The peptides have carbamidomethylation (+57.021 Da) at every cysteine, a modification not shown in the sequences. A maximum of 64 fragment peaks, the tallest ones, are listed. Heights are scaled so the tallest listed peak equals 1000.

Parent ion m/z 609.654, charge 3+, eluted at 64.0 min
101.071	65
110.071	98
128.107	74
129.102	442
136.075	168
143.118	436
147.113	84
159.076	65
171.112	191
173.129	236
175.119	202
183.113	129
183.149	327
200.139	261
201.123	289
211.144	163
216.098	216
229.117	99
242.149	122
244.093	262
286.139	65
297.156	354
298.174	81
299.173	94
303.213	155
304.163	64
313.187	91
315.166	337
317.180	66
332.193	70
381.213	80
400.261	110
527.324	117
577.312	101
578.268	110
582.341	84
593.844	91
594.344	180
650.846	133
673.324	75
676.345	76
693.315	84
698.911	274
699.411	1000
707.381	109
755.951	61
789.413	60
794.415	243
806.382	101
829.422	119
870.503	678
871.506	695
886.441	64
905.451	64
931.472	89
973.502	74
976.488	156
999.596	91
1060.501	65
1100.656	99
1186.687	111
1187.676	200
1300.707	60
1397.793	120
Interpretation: AVDQIGQALHPDHLGQK, 99%
Modified residues: none
Chemical formula: C79H127N25O25
Calculated mass: 1825.9435 Da
Intensity explained: 21%
Backbone bonds with an ion: 8 of 16
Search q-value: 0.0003
From protein: Maestro heat-like repeat-containing protein family member 1 (DPMN_177843, A0A9D4IM11)
Measured neutral mass: 1825.940 Da
Assignments:
y(1)+ +K: 147.113
y(3)+ +GQ: 332.193
y(7)+: 794.415
y(8)+ +H: 931.472
y(12)++: 650.846
y(13)++ +I: 707.381
b(2)+ +AV: 171.112
b(3)+ +D: 286.139
y(1)-H2O+: 129.102
y(3)-NH3+: 315.166
a(2)+: 143.118
immonium Q: 101.071
immonium H: 110.071

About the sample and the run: The sample comes from Dreissena rostriformis bugensis. The sample: material: digestive gland. Digestion: trypsin. The spectra were recorded on Q Exactive HF-X.